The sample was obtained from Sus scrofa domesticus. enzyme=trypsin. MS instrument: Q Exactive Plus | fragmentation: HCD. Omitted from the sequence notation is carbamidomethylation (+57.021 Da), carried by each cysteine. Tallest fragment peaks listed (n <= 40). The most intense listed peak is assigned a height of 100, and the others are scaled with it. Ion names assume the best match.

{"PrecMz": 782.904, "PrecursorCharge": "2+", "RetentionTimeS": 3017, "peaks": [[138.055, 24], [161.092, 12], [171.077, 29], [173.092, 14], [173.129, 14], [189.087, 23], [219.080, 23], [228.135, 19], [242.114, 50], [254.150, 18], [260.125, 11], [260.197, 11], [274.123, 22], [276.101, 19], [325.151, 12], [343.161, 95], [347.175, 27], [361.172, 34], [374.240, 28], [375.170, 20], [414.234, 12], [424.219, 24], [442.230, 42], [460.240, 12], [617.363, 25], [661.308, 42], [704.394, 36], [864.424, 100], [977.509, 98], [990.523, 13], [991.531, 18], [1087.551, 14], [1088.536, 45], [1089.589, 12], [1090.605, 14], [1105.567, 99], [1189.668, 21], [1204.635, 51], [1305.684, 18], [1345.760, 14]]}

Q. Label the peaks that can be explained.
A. 161.092: a2+, 171.077: b2-H2O+, 173.092: int TA, 189.087: b2+, 228.135: int VQ, 242.114: b3-H2O+, 260.125: b3+, 260.197: y2+, 274.123: int IC, 343.161: b4-H2O+, 361.172: b4+, 374.240: y3+, 414.234: int SVNL, 442.230: b5-H2O+, 460.240: b5+, 617.363: y6+, 704.394: y7+, 864.424: y8+, 977.509: y9+, 1087.551: y10-H2O+, 1088.536: y10-NH3+, 1105.567: y10+, 1204.635: y11+, 1305.684: y12+

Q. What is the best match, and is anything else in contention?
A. STATVQICSGSVNLK (prob. 99%)

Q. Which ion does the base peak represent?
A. The m/z 864.424 peak is y8+, meaning the last 8 residues (CSGSVNLK), charge 1+.